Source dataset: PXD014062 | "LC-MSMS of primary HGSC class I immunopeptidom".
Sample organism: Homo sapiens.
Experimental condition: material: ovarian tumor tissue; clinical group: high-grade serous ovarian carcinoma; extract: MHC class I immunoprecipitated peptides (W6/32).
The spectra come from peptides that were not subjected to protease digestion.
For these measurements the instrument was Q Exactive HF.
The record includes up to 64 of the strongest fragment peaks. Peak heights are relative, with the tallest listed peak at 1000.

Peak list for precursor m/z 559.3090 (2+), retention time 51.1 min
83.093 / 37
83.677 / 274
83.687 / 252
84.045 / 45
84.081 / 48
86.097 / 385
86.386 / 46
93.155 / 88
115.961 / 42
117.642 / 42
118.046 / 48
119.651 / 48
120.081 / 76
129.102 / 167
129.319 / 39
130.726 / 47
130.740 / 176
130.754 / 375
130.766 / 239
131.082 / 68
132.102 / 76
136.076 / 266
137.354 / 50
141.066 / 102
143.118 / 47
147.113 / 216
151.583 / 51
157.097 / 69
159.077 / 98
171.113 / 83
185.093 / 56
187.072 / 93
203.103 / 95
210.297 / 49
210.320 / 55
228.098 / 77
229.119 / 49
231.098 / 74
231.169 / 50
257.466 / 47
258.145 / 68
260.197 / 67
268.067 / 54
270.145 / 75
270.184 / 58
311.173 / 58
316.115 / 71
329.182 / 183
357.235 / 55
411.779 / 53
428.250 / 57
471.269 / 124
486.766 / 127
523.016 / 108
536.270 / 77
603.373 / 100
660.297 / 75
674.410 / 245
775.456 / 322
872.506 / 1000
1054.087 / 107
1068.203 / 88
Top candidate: GTSPTAETILK (0.99)
Modified residues: none; Chemical formula: C48H84N12O18; Bonds covered: 7 of 10; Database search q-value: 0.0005; Species: Homo sapiens; Neutral mass: 1116.603 Da; Residues whose order the peaks leave open: G1-T2, E7-I9
Peak assignments: E-H2O immonium = 84.045, K-NH3 immonium = 84.081, L/I immonium = 86.097, y1-H2O = 129.102, a2 = 131.082, b2-H2O = 141.066, y1 = 147.113, b2 = 159.077, b3-H2O = 228.098, y2 = 260.197, internal PTA = 270.145, y8-NH3++ = 428.250, y9-H2O++ = 471.269, y5 = 603.373, y6 = 674.410, y7 = 775.456, y8 = 872.506